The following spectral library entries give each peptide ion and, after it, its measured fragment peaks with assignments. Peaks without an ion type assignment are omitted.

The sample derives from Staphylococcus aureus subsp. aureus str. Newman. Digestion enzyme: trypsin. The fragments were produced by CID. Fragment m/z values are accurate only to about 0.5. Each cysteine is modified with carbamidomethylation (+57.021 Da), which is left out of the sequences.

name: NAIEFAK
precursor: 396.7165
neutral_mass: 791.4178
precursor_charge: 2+
ms2:
  147.1: 4  # y1
  158.1: 8  # a2
  186.1: 10  # b2
  201.1: 24  # y2-NH3
  218.1: 7  # y2
  299.2: 10  # b3
  365.3: 4  # y3
  387.8: 100  # p-H2O^2
  494.3: 34  # y4
  575.4: 7  # b5
  607.4: 69  # y5
  629.4: 4  # b6-NH3
  646.5: 5  # b6
  661.4: 8  # y6-NH3
  662.4: 3  # y6-NH3 isotope
  678.5: 8  # y6
Certainty: secure, 99%

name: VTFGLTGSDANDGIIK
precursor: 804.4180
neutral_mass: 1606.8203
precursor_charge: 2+
ms2:
  500.3: 9  # b5-H2O
  601.4: 17  # b6-H2O
  619.4: 8  # b6
  658.4: 9  # b7-H2O
  659.5: 9  # y6
  676.3: 8  # b7
  704.4: 46  # y14^2
  730.3: 14  # y7
  795.6: 9  # p-H2O^2
  845.5: 20  # y8
  878.5: 9  # b9
  932.6: 23  # y9
  989.5: 100  # y10
  1090.6: 79  # y11
  1203.7: 8  # y12
  1260.7: 18  # y13
  1348.7: 8  # b14
Certainty: secure, 99%

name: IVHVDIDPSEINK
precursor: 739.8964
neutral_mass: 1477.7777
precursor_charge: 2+
ms2:
  332.3: 5  # b3-H2O
  350.2: 17  # b3
  374.3: 2  # y3
  421.4: 3  # a4
  564.4: 10  # b5
  633.9: 100  # y11^2
  677.5: 12  # b6
  678.5: 2  # b6 isotope
  683.4: 5  # y12^2
  687.4: 59  # y6
  688.4: 7  # y6 isotope
  792.5: 31  # b7
  793.6: 3  # b7 isotope
  802.5: 13  # y7
  915.6: 12  # y8
  916.7: 2  # y8 isotope
  1030.6: 45  # y9
  1031.7: 6  # y9 isotope
  1105.7: 6  # b10
  1129.7: 25  # y10
  1130.7: 4  # y10 isotope
  1218.8: 6  # b11
  1266.8: 5  # y11
  1332.9: 2  # b12
Certainty: secure, 99%

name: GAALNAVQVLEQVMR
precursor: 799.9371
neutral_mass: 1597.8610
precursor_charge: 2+
ms2:
  306.1: 14  # y2
  405.3: 18  # y3
  410.2: 8  # b5-NH3
  481.2: 19  # b6-NH3
  498.3: 9  # b6
  533.3: 40  # y4
  534.3: 10  # y4 isotope
  580.4: 41  # b7-NH3
  581.4: 7  # b7-NH3 isotope
  597.3: 14  # b7
  644.1: 8  # y11^2
  662.4: 67  # y5
  663.4: 19  # y5 isotope
  700.5: 7  # y12^2
  708.5: 11  # b8-NH3
  725.5: 12  # b8
  775.5: 74  # y6
  776.6: 21  # y6 isotope
  807.5: 9  # b9-NH3
  824.5: 24  # b9
  825.5: 8  # b9 isotope
  874.5: 42  # y7
  875.5: 8  # y7 isotope
  919.7: 7  # b10-H2O
  920.6: 12  # b10-NH3
  921.7: 6  # b10-NH3 isotope
  937.6: 35  # b10
  938.6: 13  # b10 isotope
  985.6: 11  # y8-NH3
  1002.6: 100  # y8
  1003.6: 41  # y8 isotope
  1049.7: 8  # b11-NH3
  1066.7: 23  # b11
  1067.6: 12  # b11 isotope
  1101.7: 53  # y9
  1102.8: 27  # y9 isotope
  1172.7: 19  # y10
  1173.7: 11  # y10 isotope
  1194.8: 11  # b12
  1195.7: 7  # b12 isotope
  1286.8: 24  # y11
  1287.9: 17  # y11 isotope
  1293.8: 22  # b13
  1294.8: 14  # b13 isotope
  1424.7: 19  # b14
  1425.8: 11  # b14 isotope
Certainty: secure, 99%

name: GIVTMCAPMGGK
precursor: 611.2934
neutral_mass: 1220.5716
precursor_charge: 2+
ms2:
  270.2: 6  # b3
  353.3: 5  # b4-H2O
  371.3: 9  # b4
  476.7: 100  # y9^2
  484.4: 19  # b5-H2O
  489.3: 27  # y5
  502.4: 8  # b5
  526.3: 50  # y10^2
  560.4: 21  # y6
  602.1: 63  # p-H2O^2
  644.4: 8  # b6-H2O
  662.4: 7  # b6
  720.4: 65  # y7
  733.4: 17  # b7
  851.5: 32  # y8
  952.5: 71  # y9
  961.6: 16  # b9
  990.6: 9  # a10
  1051.6: 7  # y10
Certainty: secure, 99%

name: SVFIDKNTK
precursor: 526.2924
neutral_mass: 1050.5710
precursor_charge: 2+
ms2:
  187.1: 5  # b2
  334.2: 11  # b3
  362.3: 3  # y3
  433.3: 100  # y7^2
  447.3: 2  # b4
  472.3: 2  # y4-H2O
  490.3: 17  # y4
  491.3: 2  # y4 isotope
  517.1: 27  # p-H2O^2
  587.3: 6  # y5-H2O
  605.3: 24  # y5
  606.4: 2  # y5 isotope
  700.4: 3  # y6-H2O
  718.4: 31  # y6
  719.4: 7  # y6 isotope
  804.5: 10  # b7
  805.5: 3  # b7 isotope
  865.5: 45  # y7
  866.5: 3  # y7 isotope
  905.6: 3  # b8
Certainty: secure, 99%